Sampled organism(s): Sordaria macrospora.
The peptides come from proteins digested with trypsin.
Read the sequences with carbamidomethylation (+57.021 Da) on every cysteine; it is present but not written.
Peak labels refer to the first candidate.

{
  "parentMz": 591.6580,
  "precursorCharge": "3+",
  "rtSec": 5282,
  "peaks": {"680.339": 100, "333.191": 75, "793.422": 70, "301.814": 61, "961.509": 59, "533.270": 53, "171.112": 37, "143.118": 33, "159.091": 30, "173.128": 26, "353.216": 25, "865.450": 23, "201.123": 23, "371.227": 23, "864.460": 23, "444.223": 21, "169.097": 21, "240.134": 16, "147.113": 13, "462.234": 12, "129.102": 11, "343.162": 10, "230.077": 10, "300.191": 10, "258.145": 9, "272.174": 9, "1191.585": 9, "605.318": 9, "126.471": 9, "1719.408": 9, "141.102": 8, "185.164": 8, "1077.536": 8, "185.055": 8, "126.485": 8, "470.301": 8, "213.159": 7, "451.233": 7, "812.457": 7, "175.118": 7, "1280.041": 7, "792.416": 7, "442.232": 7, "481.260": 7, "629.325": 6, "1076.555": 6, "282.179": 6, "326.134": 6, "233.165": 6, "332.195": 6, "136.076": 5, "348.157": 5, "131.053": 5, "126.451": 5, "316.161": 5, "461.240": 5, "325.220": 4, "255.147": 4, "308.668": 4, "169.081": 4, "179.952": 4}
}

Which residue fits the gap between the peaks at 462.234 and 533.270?
Taking the difference yields 71.036, in agreement with alanine (A), residue mass 71.037.

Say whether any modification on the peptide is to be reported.
No, there is none to report.

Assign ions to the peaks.
y1-H2O 129.102 | int(PA-CO) 141.102 | a2 143.118 | y1 147.113 | imm W 159.091 | int(PA) 169.097 | b2 171.112 | int(SI-CO) 173.128 | int(IV-CO) 185.164 | int(SI) 201.123 | int(IV) 213.159 | int(ND) 230.077 | b3-H2O 240.134 | b3 258.145 | int(PAL) 282.179 | int(SIV) 300.191 | y2-NH3 316.161 | int(ALF) 332.195 | y2 333.191 | int(LND) 343.162 | int(FAE) 348.157 | b4-H2O 353.216 | b4 371.227 | int(VLND) 442.232 | y3-H2O 444.223 | int(LFAE) 461.240 | y3 462.234 | b5 470.301 | y8²⁺ 481.260 | y4 533.270 | int(PALFAE) 629.325 | y5 680.339 | y6 793.422 | b8 812.457 | y7 864.460 | y8 961.509

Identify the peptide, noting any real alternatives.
{"VASIVLNDPALFAEWK": "99%"}

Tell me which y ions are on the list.
y1, y2, y3, y4, y5, y6, y7 and y8.

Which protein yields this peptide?
Aspartate aminotransferase (SMACR_01203, A0A8S8ZXZ0), residues 374 to 389.

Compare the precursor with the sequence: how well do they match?
Theory gives m/z 591.6576; the error is then +0.7 ppm.

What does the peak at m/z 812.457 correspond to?
mz=812.457; ion=b8; description=the first 8 residues (VASIVLND), charge 1+